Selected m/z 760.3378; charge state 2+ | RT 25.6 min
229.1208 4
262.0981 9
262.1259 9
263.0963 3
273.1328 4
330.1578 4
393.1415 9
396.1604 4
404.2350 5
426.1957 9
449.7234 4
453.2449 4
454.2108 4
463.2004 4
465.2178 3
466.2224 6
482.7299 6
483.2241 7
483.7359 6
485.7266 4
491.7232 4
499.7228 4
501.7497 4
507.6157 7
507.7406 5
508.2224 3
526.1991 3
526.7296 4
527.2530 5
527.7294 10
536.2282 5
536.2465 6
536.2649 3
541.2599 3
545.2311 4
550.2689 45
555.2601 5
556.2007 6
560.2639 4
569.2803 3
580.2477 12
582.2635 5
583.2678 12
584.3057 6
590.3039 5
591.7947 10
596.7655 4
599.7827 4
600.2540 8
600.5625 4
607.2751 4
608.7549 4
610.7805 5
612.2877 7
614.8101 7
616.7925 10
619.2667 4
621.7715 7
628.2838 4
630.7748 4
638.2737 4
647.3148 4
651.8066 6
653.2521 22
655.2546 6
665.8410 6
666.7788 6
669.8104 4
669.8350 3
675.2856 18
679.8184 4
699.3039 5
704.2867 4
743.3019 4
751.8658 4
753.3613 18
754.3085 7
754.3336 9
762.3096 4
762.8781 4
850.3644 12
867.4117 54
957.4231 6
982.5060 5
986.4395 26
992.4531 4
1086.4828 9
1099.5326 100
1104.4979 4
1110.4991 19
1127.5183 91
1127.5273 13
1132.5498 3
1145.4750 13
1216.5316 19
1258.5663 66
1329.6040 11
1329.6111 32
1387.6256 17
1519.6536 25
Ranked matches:
* IGPGQHYNPYMAGD	confident, 99%
Modifications: none
Formula: C67H94N18O21S
Monoisotopic mass: 1518.6562 Da
Mass error: +3.2 ppm
Share of listed intensity explained: 38%
Cleavages seen: 9 of 13
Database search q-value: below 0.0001
Source protein: Cytochrome c1 (CCNA_00507, A0A0H3C704)
Taxon: Caulobacter vibrioides
Measured neutral mass: 1518.661 Da
Order not shown by the fragments: I1-G2, P3-Q5, G13-D14
Peak assignments:
a10: 1099.5326
b11: 1258.5663
b8: 867.4117
precursor: 1519.6536
y6: 653.2521
b10-NH3: 1110.4991
b7: 753.3613
y12++: 675.2856
b10: 1127.5273
b12: 1329.6040
y4: 393.1415
y3: 262.0981
y12-NH3++: 666.7788
y5: 556.2007
b9++: 482.7299
b6: 590.3039
b10-H2O++: 555.2601
b5: 453.2449
PYMA internal: 463.2004

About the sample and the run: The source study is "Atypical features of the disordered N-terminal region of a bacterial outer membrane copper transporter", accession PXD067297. Sample source (organism): Caulobacter vibrioides NA1000. Experimental condition: strain: NA1000; medium: PYE. The digest was prepared with trypsin. Instrument used: timsTOF Pro.